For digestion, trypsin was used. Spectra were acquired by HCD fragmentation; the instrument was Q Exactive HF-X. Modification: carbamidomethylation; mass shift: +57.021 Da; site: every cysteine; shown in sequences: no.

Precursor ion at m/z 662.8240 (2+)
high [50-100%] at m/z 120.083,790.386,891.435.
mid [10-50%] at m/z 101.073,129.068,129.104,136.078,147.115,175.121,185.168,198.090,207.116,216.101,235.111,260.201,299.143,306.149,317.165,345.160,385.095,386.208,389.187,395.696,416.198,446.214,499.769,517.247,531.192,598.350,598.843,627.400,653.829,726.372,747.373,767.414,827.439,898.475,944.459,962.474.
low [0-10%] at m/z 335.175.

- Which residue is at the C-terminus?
  Lysine, K.

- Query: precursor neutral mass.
  1323.633 Da; that is (m/z − 1.00728) times 2.

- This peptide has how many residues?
  Residues: 13.

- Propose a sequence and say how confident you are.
  GASFATPNM[Oxidation]GDIK
Estimated probability: 0.99

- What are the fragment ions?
  790.386 y7, 120.083 immonium F, 891.435 y8, 962.474 y9, 216.101 b3, 207.116 internal SF-CO, 345.160 b4-H2O, 260.201 y2, 129.104 y1-H2O, 827.439 y8-CH4SO, 147.115 y1, 129.068 b2, 235.111 internal SF, 198.090 b3-H2O, 898.475 y9-CH4SO, 517.247 b6-H2O, 531.192 internal PNM[Oxidation]GD, 944.459 y9-H2O, 101.073 a2, 395.696 y7++, 306.149 internal ASF, 416.198 b5-H2O